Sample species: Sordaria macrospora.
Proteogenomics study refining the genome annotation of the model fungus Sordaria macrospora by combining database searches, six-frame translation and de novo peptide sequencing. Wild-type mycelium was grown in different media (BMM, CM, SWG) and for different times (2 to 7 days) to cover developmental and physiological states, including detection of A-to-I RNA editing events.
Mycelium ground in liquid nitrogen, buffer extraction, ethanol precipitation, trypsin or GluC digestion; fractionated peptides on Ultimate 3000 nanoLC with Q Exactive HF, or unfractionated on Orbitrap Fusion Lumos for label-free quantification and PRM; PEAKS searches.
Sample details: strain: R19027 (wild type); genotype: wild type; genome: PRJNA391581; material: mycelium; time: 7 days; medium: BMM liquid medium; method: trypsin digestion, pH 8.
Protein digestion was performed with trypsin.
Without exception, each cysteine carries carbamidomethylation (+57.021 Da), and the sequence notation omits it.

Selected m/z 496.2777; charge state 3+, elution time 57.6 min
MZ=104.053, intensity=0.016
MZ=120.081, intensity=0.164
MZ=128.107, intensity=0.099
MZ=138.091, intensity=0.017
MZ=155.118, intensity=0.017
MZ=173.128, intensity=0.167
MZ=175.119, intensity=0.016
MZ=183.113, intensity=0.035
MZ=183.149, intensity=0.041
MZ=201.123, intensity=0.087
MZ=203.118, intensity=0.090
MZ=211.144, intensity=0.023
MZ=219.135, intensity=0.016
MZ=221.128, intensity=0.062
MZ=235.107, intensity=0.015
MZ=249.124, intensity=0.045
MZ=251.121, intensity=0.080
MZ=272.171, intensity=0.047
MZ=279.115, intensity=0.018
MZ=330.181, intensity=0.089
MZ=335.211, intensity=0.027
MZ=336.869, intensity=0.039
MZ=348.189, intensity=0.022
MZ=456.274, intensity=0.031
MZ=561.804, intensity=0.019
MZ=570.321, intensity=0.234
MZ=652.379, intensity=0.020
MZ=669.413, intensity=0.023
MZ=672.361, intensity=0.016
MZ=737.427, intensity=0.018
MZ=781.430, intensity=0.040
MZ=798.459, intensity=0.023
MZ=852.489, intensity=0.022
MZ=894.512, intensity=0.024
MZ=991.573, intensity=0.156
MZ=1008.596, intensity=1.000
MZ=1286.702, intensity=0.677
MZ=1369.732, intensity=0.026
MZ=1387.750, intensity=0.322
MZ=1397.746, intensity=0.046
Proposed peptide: VTFMPLEQLRPR
P(correct): 0.99
Mods: none | Molecular formula: C67H111N19O17S | Calculated mass: 1485.8126 Da | Precursor mass error: -0.9 ppm | Share of listed intensity explained: 90% | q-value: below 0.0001 | Taxon: Sordaria macrospora | Measured neutral mass: 1485.811 Da | Residues the ladder does not order: Q8-R10
Assigned peaks:
MZ=104.053, intensity=0.016, ion=imm. M
MZ=120.081, intensity=0.164, ion=imm. F
MZ=128.107, intensity=0.099, ion=?
MZ=138.091, intensity=0.017, ion=?
MZ=155.118, intensity=0.017, ion=?
MZ=173.128, intensity=0.167, ion=a2+
MZ=175.119, intensity=0.016, ion=y1+
MZ=183.113, intensity=0.035, ion=b2-H2O+
MZ=183.149, intensity=0.041, ion=int. PL-CO
MZ=201.123, intensity=0.087, ion=b2+
MZ=203.118, intensity=0.090, ion=?
MZ=211.144, intensity=0.023, ion=int. PL
MZ=219.135, intensity=0.016, ion=?
MZ=221.128, intensity=0.062, ion=int. TF-CO
MZ=235.107, intensity=0.015, ion=?
MZ=249.124, intensity=0.045, ion=int. TF
MZ=251.121, intensity=0.080, ion=int. FM-CO
MZ=272.171, intensity=0.047, ion=y2+
MZ=279.115, intensity=0.018, ion=int. FM
MZ=330.181, intensity=0.089, ion=b3-H2O+
MZ=335.211, intensity=0.027, ion=y5++
MZ=336.869, intensity=0.039, ion=?
MZ=348.189, intensity=0.022, ion=b3+
MZ=456.274, intensity=0.031, ion=y7++
MZ=561.804, intensity=0.019, ion=y9-NH3++
MZ=570.321, intensity=0.234, ion=y9++
MZ=652.379, intensity=0.020, ion=?
MZ=669.413, intensity=0.023, ion=y5+
MZ=672.361, intensity=0.016, ion=?
MZ=737.427, intensity=0.018, ion=int. PLEQLR
MZ=781.430, intensity=0.040, ion=y6-NH3+
MZ=798.459, intensity=0.023, ion=y6+
MZ=852.489, intensity=0.022, ion=?
MZ=894.512, intensity=0.024, ion=y7-NH3+
MZ=991.573, intensity=0.156, ion=y8-NH3+
MZ=1008.596, intensity=1.000, ion=y8+
MZ=1286.702, intensity=0.677, ion=y10+
MZ=1369.732, intensity=0.026, ion=y11-H2O+
MZ=1387.750, intensity=0.322, ion=y11+
MZ=1397.746, intensity=0.046, ion=?